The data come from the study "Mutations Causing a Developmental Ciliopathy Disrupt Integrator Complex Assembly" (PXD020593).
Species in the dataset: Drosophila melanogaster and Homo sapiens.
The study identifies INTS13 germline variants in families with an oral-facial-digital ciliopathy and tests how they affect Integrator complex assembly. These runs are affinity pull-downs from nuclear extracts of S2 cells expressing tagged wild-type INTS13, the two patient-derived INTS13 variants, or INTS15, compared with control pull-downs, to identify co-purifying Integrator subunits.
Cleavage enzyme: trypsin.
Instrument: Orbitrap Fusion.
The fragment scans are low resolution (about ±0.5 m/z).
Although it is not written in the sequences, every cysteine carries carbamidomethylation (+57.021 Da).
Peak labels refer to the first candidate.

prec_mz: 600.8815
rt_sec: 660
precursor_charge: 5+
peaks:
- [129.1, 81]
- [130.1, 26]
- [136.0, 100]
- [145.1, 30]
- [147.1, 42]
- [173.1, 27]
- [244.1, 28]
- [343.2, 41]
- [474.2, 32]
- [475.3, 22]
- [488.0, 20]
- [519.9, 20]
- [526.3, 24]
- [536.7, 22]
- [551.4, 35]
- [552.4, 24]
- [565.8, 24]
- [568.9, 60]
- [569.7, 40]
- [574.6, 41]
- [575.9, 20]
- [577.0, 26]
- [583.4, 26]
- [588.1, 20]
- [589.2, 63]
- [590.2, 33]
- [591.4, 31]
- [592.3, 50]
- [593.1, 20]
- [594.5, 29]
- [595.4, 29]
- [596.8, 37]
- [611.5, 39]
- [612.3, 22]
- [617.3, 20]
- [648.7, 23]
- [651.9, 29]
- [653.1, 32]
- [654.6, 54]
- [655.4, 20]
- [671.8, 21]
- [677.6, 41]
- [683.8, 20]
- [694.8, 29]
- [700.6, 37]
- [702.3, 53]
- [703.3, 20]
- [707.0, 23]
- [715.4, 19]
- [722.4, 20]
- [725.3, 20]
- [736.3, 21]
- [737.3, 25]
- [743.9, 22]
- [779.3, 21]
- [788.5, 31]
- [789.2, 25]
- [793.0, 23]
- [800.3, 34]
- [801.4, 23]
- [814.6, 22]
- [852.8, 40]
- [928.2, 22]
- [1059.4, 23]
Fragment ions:
129.1 → y(1)-H2O+
136.0 → Y immonium
147.1 → y(1)+
343.2 → y(3)+
474.2 → y(4)+
568.9 → b(14)+++
589.2 → y(5)+
592.3 → b(10)++
611.5 → b(15)+++
654.6 → b(16)+++
683.8 → b(17)+++
702.3 → y(6)+
703.3 → y(6)+ isotope
725.3 → b(12)++
852.8 → b(14)++
Best candidate: SQHQHQQHATHQQQQESSYLDMPVK (prob. 0.99)
PTMs: none
Intensity explained: 36%
Backbone bonds with an ion: 11 of 24
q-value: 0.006
Protein: Transcription factor HNF-4 homolog (Hnf4, P49866)
Location: 580-604
Taxon: Drosophila melanogaster
Neutral mass: 2999.371 Da